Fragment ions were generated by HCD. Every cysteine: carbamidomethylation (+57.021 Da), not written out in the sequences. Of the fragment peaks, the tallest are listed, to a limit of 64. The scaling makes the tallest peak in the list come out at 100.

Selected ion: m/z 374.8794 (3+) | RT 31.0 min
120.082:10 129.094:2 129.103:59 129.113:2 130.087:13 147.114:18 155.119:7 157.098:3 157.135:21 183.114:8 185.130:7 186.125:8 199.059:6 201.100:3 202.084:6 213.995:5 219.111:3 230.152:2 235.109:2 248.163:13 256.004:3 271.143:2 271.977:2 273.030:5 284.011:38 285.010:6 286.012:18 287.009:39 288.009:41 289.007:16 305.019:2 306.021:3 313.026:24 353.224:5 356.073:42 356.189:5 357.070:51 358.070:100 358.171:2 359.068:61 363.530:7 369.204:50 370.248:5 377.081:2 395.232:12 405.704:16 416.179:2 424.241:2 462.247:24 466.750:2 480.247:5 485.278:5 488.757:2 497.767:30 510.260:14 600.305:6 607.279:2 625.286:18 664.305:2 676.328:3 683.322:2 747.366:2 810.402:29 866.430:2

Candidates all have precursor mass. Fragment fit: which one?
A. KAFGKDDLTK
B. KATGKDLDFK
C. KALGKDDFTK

Answer: C, KALGKDDFTK. Matched b and y ions by option: 5 for A, 4 for B and 11 for C.

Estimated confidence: 0.99
Fragment assignments:
129.103 y1-H2O
369.204 precursor-NH3 3+
497.767 y9 2+
810.402 y7
462.247 y8 2+
625.286 y5
147.114 y1
405.704 y7 2+
510.260 y4
248.163 y2
130.087 y1-NH3
395.232 y3
120.082 immonium F
183.114 b2-NH3
480.247 b9-NH3 2+
370.248 b4
356.189 b7-NH3 2+
353.224 b4-NH3
230.152 y2-H2O
416.179 internal GKDD
488.757 b9 2+
607.279 y5-H2O